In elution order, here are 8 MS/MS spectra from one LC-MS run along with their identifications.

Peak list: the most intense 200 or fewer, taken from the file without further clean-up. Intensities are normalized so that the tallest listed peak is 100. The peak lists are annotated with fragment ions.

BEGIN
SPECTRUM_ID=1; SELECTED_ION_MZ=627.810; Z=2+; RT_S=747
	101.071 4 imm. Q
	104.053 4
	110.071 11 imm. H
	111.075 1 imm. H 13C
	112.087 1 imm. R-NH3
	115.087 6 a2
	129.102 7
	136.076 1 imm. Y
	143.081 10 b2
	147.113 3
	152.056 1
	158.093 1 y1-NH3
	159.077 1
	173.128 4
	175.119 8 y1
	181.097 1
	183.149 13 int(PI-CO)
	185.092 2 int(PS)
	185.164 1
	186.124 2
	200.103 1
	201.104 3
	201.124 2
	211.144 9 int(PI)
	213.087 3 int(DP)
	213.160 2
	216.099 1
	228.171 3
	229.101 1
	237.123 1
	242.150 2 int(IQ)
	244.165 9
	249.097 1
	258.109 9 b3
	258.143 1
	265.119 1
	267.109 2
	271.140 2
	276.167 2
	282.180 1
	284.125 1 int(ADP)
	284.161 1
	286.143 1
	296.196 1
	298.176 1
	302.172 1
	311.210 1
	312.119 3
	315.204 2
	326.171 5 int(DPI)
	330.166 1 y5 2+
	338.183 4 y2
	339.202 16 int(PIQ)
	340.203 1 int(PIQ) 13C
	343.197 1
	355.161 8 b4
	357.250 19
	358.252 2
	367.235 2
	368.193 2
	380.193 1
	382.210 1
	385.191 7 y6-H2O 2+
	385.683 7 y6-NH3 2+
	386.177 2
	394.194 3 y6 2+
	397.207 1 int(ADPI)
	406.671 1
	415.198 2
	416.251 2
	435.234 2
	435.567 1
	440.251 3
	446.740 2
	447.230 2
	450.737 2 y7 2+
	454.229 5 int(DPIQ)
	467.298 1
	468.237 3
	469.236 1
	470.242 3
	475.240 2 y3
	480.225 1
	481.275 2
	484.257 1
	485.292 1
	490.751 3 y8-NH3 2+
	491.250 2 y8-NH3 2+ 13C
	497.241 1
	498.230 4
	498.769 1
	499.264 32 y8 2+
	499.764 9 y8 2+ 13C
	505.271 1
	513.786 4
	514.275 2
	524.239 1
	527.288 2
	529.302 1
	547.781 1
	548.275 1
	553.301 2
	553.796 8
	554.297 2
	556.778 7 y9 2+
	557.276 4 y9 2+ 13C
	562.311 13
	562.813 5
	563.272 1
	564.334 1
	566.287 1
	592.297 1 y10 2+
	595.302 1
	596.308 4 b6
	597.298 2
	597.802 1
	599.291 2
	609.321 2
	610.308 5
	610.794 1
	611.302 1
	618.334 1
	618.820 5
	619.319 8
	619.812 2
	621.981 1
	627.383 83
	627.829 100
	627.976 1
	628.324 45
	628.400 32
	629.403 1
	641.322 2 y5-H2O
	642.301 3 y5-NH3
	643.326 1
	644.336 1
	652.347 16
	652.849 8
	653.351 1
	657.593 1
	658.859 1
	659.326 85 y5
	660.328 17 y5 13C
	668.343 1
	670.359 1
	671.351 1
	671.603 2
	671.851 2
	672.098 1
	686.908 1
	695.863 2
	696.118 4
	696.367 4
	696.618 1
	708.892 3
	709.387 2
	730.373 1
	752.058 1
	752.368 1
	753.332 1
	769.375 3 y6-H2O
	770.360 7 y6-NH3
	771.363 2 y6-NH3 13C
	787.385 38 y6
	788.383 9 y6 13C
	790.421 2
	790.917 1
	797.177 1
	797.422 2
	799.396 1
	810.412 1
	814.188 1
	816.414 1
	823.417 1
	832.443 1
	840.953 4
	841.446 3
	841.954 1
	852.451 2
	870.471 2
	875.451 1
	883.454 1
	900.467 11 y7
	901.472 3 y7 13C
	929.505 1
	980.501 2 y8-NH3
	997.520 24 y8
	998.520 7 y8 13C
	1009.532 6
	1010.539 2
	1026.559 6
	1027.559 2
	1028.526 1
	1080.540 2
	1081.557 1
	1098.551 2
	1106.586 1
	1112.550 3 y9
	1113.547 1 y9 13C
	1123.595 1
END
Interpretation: AADPIQPSHYR
Confidence in the match: 0.90
Other candidates: none
Monoisotopic mass: 1253.6153 Da; Precursor neutral mass: 1253.605 Da

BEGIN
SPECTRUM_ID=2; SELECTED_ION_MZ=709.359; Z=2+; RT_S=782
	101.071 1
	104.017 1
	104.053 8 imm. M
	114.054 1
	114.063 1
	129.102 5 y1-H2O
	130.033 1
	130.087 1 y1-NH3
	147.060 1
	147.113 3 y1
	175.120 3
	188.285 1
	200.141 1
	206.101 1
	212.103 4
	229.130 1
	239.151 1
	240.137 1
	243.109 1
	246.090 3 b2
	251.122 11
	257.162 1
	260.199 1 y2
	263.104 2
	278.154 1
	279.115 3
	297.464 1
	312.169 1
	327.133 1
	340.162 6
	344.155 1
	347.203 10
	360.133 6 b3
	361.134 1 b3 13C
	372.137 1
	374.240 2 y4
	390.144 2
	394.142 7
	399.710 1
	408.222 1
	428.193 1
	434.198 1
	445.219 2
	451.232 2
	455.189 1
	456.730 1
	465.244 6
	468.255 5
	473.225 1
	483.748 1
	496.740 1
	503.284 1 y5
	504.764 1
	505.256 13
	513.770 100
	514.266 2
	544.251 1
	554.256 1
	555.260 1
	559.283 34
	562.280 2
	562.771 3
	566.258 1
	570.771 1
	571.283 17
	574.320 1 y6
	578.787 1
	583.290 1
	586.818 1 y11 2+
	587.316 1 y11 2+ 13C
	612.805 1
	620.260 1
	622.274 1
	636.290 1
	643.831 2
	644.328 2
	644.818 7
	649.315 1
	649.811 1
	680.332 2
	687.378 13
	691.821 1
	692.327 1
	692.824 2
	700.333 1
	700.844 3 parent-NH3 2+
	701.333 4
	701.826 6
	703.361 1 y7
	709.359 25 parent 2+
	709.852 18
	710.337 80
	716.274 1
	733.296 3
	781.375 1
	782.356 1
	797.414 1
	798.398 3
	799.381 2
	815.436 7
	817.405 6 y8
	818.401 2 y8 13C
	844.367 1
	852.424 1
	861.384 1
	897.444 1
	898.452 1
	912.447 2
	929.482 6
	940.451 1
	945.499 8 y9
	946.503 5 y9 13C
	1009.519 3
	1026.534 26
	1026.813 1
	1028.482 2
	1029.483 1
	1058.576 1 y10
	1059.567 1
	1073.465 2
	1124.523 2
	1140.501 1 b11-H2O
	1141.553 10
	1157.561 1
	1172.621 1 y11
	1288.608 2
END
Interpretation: MNNIKNEAEGGLK
Confidence in the match: 0.90
Other candidates: none
Monoisotopic mass: 1416.7031 Da; Precursor neutral mass: 1416.703 Da
Another precursor seems to contribute: MFDPNQKPDTAR (2+), giving y1 175.12, b2 279.12, y3 347.20, b3 394.14, y5 559.28, y6 687.38, b6 733.30, y7 815.44, y8 929.48, y9 1026.53, b9 1073.47, y10 1141.55

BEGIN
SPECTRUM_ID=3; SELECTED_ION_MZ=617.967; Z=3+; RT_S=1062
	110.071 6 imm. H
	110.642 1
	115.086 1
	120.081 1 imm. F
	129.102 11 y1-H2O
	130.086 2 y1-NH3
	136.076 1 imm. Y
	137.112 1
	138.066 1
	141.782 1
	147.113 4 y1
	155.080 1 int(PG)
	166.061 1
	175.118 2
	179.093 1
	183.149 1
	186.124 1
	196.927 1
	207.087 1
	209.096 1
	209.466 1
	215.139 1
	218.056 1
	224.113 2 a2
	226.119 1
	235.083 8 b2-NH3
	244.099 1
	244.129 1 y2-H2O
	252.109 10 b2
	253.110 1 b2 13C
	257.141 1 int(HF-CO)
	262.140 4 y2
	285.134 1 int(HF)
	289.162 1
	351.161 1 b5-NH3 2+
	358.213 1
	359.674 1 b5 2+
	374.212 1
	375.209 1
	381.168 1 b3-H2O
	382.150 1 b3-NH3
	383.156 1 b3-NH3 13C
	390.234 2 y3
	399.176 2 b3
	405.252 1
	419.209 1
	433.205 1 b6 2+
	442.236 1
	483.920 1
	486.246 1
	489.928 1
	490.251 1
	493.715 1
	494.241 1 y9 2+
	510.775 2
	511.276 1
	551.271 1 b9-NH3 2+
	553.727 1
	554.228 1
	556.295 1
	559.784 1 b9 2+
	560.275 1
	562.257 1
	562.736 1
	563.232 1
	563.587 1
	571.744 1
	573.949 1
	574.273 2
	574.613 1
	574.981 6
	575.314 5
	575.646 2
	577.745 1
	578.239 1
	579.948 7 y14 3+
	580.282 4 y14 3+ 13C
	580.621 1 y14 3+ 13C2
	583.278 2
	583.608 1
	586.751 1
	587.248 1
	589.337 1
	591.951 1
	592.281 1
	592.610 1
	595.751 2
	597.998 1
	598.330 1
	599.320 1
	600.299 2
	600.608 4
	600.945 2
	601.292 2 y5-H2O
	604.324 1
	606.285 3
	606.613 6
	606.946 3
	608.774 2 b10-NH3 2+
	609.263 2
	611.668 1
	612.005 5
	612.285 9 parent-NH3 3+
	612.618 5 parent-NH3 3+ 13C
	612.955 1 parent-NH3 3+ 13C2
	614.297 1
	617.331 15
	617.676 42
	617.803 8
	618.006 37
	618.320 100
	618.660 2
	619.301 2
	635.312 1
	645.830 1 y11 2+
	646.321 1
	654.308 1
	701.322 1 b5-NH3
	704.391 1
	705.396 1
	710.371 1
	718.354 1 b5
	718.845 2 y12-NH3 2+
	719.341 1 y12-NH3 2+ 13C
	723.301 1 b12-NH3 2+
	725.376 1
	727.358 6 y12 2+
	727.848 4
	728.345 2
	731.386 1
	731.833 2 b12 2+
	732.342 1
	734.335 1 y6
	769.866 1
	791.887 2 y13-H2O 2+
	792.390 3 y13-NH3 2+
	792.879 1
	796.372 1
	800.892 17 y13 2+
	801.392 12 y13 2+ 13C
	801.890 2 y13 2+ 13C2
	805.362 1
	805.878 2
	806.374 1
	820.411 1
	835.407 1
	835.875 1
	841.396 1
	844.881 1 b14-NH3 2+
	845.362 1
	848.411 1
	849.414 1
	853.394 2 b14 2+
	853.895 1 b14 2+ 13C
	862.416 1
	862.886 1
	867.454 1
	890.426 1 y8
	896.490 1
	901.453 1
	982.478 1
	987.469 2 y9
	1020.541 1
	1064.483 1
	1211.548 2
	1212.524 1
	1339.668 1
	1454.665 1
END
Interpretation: NHFYRFPGVDNDKDK
Confidence in the match: 0.99
Other candidates: none
Monoisotopic mass: 1850.8700 Da; Precursor neutral mass: 1850.879 Da

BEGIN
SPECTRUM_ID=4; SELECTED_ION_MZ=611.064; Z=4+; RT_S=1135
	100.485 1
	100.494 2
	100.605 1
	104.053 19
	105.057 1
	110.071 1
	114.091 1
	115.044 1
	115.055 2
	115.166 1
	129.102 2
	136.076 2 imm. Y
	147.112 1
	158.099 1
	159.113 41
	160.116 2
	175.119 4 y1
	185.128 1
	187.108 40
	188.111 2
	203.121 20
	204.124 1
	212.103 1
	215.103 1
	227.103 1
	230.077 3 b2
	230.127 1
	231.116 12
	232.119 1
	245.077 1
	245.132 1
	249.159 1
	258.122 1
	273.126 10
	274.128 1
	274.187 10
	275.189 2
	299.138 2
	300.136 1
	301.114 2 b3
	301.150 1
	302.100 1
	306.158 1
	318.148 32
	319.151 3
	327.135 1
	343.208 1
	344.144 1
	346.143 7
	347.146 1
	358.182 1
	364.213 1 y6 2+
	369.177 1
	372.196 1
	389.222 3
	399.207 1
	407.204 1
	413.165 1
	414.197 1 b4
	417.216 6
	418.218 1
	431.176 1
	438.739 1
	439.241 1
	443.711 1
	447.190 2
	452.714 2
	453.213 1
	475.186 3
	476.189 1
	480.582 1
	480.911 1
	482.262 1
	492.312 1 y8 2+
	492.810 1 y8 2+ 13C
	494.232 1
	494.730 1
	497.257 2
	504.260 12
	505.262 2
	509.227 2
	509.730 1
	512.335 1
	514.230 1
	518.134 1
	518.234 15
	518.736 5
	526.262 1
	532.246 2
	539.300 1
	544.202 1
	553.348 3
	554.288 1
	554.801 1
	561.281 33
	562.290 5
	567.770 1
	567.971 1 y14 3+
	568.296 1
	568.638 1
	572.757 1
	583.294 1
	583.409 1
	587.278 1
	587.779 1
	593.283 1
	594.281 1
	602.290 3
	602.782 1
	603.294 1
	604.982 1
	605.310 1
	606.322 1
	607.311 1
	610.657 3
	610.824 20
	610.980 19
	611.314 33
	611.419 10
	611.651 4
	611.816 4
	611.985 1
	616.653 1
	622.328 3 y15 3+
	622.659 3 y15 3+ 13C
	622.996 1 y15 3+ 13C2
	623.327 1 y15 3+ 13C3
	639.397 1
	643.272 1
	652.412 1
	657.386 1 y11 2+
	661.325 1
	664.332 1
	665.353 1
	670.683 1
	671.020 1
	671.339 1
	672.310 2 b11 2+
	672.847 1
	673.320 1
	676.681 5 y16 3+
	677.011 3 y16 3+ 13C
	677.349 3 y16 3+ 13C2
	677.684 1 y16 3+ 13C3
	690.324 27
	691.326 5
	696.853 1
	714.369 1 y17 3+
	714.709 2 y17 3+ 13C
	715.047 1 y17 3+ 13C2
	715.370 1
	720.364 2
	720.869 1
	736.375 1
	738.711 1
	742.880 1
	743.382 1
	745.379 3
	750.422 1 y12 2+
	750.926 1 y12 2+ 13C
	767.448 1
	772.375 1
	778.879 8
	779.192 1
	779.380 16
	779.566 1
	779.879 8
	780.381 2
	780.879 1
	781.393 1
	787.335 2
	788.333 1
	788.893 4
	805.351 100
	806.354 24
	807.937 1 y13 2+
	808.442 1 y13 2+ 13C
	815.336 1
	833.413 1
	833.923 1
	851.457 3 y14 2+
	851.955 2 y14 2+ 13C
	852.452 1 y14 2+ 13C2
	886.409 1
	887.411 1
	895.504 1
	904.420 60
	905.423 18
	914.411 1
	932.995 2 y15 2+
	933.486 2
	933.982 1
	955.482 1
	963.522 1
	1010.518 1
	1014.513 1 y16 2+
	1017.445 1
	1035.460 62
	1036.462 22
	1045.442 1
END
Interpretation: DNALYYSDWSKDKKPEAVRR
Confidence in the match: 0.90
Other candidates: none
Monoisotopic mass: 2440.2135 Da; Precursor neutral mass: 2440.227 Da
Another precursor seems to contribute: SVMVDEGPTMR (2+), giving b2 187.11, y2 306.16, b3 318.15, y3 407.20, b4 417.22, y4 504.26, b5 532.25, y5 561.28, y6 690.32, y7 805.35, y8 904.42, y9 1035.46

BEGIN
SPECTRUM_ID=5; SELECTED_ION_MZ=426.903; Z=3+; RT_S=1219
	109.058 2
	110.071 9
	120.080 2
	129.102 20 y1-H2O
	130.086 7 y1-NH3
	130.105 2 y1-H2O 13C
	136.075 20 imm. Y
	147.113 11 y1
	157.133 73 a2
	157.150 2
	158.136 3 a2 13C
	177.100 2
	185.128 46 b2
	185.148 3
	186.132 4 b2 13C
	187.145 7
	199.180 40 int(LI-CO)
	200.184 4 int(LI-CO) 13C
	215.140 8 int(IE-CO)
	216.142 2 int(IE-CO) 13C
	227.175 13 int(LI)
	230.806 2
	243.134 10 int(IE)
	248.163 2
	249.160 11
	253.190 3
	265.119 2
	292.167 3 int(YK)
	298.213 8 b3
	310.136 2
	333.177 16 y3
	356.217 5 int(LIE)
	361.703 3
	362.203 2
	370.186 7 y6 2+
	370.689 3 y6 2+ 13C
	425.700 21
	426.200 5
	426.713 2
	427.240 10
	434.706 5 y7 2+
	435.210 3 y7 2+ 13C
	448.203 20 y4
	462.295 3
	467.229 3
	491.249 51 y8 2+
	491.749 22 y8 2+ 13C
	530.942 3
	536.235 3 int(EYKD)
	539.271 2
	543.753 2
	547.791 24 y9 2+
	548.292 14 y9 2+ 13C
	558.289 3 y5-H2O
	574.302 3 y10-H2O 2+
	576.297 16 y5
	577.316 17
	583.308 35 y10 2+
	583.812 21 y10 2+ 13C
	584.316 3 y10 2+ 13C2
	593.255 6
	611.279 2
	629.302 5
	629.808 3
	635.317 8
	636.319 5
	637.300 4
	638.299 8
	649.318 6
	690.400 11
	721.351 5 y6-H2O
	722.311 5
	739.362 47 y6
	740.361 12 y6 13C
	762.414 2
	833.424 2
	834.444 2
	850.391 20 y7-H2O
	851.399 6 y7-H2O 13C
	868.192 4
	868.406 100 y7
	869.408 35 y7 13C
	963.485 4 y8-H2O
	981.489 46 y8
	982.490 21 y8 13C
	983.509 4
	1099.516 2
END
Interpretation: IALIEYKDGEK
Confidence in the match: 0.99
Other candidates: none
Monoisotopic mass: 1277.6867 Da; Precursor neutral mass: 1277.687 Da

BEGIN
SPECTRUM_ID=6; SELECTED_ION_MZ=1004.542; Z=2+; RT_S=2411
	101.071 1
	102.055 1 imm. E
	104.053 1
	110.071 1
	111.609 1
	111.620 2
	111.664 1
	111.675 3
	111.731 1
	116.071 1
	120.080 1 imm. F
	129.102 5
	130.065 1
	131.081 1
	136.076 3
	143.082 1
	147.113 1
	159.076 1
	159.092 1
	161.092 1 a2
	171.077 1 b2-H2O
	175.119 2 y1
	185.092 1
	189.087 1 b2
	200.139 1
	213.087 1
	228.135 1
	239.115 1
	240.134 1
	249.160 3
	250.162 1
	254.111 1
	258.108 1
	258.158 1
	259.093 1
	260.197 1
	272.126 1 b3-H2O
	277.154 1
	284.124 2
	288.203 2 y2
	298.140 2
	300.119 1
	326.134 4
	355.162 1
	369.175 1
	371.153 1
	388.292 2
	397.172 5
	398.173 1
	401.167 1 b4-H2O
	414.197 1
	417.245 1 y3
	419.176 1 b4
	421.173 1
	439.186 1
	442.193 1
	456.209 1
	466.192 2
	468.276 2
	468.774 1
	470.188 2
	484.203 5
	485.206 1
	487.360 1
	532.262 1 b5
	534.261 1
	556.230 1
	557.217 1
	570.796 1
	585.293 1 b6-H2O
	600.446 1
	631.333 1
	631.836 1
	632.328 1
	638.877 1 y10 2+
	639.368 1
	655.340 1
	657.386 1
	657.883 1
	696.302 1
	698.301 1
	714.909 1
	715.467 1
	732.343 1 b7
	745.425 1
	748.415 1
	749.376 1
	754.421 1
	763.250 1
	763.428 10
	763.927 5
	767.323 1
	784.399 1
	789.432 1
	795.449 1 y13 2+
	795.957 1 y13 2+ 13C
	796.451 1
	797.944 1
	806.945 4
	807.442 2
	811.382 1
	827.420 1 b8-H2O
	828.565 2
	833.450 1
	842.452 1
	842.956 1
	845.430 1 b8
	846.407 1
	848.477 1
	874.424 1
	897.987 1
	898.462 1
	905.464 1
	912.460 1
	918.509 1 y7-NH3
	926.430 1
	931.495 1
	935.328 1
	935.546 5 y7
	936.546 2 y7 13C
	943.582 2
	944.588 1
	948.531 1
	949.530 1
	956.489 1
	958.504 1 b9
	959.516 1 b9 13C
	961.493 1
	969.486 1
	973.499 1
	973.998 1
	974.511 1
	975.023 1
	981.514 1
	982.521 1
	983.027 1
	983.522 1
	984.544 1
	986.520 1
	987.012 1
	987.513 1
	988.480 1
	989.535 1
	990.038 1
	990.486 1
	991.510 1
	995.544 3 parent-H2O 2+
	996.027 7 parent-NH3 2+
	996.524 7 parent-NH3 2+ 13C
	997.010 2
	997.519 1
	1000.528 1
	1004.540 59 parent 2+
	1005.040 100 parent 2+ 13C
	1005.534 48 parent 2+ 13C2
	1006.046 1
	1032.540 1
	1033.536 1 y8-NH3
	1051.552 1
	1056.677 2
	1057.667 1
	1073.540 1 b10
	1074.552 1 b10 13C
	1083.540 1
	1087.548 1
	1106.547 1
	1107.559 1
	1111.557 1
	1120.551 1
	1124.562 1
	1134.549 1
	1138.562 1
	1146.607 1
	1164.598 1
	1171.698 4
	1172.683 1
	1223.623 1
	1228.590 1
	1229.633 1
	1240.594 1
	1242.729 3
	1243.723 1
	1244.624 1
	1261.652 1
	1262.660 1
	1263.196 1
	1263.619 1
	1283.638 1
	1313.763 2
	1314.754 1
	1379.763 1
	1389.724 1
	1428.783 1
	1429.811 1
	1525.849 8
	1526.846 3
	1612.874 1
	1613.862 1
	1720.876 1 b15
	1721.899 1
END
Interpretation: STTELAELIDSKFRELR
Confidence in the match: 0.90
Other candidates: none
Monoisotopic mass: 2007.0637 Da; Precursor neutral mass: 2007.069 Da

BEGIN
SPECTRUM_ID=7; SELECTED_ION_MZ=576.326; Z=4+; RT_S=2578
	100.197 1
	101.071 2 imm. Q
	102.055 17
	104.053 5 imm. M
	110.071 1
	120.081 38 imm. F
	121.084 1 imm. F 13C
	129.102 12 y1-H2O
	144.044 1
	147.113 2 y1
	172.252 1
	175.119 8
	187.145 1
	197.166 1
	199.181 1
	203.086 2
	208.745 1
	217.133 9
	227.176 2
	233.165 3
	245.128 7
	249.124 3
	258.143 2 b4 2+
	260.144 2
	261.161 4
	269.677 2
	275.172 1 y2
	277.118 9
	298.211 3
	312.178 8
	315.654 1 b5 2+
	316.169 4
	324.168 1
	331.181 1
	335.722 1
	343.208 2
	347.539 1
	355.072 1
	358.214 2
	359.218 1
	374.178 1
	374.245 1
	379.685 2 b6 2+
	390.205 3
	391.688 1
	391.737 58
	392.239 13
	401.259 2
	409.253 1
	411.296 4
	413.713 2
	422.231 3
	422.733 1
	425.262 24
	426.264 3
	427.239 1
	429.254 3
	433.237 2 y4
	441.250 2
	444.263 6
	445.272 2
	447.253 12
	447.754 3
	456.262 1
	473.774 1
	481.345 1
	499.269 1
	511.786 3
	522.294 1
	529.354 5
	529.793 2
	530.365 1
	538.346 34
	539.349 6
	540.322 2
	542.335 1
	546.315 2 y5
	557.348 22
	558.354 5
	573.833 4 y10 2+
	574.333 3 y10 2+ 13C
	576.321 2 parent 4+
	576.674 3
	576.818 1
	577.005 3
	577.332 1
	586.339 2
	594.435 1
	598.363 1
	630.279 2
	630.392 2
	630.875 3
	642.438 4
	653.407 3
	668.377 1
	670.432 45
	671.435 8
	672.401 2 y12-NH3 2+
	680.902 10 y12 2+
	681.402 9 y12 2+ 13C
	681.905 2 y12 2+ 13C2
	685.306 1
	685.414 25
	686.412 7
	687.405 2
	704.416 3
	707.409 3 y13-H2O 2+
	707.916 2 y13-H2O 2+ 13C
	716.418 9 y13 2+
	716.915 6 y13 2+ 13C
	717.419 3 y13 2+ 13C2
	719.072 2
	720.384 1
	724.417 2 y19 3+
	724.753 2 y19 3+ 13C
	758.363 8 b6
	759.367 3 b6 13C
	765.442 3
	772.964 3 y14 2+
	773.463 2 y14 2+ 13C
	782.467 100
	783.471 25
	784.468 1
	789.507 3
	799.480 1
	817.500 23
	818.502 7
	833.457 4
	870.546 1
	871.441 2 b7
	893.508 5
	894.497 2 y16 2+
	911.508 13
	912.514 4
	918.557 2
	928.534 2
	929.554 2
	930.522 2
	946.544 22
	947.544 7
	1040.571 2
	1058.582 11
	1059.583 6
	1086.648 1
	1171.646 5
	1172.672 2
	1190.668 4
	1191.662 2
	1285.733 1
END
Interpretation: MNRLDQLATLLRFPSISAQK
Confidence in the match: 0.90
Other candidates: none
Monoisotopic mass: 2301.2627 Da; Precursor neutral mass: 2301.275 Da
Another precursor seems to contribute: KMALILFEPFIIHR (3+), giving y1 175.12, b2 260.14, y2 312.18, b3 331.18, y3 425.26, b4 444.26, y4 538.35, b5 557.35, b6 670.43, y5 685.41, y6 782.47, b7 817.50, y7 911.51, b8 946.54, y8 1058.58, b10 1190.67

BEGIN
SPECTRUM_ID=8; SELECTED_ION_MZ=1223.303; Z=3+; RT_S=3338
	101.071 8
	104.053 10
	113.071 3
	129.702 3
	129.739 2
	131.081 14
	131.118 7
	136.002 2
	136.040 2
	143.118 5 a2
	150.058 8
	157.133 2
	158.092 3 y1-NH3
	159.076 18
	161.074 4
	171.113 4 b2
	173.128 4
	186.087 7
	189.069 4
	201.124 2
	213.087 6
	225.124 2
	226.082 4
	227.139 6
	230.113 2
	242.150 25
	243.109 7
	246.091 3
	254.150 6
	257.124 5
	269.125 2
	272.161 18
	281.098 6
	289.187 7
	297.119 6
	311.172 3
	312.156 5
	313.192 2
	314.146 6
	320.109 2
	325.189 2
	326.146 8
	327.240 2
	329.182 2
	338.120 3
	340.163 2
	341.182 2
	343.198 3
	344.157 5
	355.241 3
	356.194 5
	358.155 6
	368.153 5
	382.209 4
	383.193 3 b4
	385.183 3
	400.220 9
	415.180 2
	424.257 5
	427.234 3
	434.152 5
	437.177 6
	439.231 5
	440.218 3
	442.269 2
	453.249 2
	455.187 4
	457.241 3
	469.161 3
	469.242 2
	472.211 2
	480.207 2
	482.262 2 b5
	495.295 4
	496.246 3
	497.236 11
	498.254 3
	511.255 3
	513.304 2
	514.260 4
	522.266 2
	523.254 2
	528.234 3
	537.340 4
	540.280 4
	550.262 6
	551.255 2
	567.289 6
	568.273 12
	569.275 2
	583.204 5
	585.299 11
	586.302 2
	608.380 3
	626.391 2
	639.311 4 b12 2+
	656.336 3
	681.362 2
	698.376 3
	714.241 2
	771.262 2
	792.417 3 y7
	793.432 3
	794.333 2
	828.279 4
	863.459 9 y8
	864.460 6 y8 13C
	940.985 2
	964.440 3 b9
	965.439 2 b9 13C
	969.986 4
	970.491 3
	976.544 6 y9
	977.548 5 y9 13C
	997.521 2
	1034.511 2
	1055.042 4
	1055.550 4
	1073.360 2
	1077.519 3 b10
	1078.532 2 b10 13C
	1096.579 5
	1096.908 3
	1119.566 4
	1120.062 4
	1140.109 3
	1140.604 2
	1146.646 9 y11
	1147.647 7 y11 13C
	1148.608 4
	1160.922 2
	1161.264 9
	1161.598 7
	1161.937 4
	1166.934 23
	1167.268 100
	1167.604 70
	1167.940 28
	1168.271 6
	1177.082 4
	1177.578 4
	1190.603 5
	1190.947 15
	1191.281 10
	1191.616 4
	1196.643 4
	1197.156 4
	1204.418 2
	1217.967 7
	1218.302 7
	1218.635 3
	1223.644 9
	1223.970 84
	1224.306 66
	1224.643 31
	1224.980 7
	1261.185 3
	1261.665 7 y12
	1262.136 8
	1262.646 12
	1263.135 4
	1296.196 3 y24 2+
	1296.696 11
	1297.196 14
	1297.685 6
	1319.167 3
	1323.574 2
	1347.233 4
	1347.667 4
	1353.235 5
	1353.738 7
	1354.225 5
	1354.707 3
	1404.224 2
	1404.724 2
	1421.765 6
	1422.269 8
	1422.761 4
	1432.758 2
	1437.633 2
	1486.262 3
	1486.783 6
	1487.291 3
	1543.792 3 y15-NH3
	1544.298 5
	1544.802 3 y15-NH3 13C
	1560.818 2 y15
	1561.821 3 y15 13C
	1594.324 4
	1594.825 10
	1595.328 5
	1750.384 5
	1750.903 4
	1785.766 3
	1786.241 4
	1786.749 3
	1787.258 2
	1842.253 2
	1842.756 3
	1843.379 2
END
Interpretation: VAPDVTDEHIAELSRVFLDEGLDGLIATNTTLSR
Confidence in the match: 0.90
Other candidates: none
Monoisotopic mass: 3666.8741 Da; Precursor neutral mass: 3666.887 Da

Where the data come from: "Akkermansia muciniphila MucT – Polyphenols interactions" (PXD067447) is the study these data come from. Organism of origin: Akkermansia muciniphila ATCC BAA-835. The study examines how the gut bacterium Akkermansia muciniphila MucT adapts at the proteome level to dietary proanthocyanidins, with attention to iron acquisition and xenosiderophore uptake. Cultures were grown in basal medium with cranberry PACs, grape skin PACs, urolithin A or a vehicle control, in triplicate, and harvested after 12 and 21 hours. Conditions of this sample: strain: MucT (ATCC BAA-835); material: cells; medium: basal medium; treatment: vehicle control; time: 12 h. Proteins were cut into peptides with trypsin. Instrument = Orbitrap Exploris 480; fragmentation = HCD.